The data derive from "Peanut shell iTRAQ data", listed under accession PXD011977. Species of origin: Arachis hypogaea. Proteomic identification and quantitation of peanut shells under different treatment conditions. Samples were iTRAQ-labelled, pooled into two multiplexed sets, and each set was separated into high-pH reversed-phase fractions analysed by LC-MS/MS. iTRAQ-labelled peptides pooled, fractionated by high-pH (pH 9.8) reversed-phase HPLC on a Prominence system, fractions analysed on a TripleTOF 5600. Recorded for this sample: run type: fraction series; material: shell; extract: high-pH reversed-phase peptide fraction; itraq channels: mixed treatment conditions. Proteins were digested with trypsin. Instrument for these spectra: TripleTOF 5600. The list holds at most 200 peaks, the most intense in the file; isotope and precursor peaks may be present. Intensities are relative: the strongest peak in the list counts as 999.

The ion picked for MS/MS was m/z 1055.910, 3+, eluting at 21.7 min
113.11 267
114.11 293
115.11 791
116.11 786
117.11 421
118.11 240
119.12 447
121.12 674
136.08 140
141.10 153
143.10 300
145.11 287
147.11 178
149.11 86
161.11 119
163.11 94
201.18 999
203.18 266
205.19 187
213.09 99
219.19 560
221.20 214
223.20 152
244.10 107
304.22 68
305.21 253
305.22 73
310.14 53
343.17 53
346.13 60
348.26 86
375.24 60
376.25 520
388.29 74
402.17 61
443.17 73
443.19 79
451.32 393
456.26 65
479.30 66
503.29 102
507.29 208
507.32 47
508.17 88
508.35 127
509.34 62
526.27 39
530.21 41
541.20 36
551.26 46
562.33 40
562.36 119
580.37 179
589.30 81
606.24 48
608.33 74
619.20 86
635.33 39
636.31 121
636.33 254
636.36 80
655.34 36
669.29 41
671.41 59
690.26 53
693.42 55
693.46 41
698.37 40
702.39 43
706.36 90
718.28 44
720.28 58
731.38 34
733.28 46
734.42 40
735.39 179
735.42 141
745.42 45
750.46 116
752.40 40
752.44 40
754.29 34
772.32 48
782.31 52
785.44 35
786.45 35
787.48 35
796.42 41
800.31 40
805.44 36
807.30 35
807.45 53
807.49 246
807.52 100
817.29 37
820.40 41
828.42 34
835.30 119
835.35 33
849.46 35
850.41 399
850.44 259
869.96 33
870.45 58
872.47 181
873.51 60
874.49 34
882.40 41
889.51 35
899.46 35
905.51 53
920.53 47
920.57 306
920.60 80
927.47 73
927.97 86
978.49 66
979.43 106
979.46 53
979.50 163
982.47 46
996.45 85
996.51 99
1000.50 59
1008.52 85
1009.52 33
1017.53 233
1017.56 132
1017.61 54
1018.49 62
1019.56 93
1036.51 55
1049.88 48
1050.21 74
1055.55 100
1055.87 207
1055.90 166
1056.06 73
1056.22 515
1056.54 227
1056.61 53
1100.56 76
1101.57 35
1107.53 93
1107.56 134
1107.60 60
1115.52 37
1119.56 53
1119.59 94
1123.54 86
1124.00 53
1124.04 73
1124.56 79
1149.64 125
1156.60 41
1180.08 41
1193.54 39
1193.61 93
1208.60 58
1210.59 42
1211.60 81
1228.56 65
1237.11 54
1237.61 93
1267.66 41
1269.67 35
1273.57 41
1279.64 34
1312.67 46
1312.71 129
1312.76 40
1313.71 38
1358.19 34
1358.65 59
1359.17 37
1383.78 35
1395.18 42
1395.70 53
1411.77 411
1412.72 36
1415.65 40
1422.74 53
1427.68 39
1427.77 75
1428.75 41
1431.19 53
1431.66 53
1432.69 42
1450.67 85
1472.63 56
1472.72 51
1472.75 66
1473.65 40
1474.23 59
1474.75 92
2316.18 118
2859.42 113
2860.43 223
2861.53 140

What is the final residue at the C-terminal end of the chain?
Residue: lysine (K).

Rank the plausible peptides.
{"(+304.21)-AMEVDEK(+304.21)PTEDYNDIGGLEK(+304.21)": 0.99}

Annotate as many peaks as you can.
113.11 → reporter ion
114.11 → reporter ion
115.11 → reporter ion
116.11 → reporter ion
117.11 → reporter ion
118.11 → reporter ion
119.12 → reporter ion
121.12 → reporter ion
136.08 → imm. Y
346.13 → internal-TED
348.26 → a1
376.25 → b1
451.32 → y1
479.30 → a2
507.29 → b2
508.17 → internal-DYND
562.36 → y2-H2O
580.37 → y2
606.24 → internal-PTEDY
608.33 → a3
636.33 → b3
720.28 → internal-PTEDYN
735.39 → b4
750.46 → y4
805.44 → b9²⁺
807.49 → y5
820.40 → y12-H2O²⁺
850.44 → b5
869.96 → b10²⁺
920.57 → y6
927.47 → b11²⁺
979.46 → b6
1000.50 → b12-NH3²⁺
1049.88 → prec-H2O³⁺
1050.21 → prec-H2O³⁺ iso1
1123.54 → b14²⁺
1124.04 → b14²⁺ iso1
1149.64 → y8
1180.08 → b15²⁺
1208.60 → b16²⁺
1237.11 → b17²⁺
1237.61 → b17²⁺ iso1
1312.71 → y9
1313.71 → y9 iso1
1358.19 → b19²⁺
1383.78 → a7
1411.77 → b7
2316.18 → y15

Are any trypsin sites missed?
No missed sites.

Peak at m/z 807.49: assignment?
The ion y5 accounts for m/z 807.49: the last 5 residues (GGLEK), charge 1+.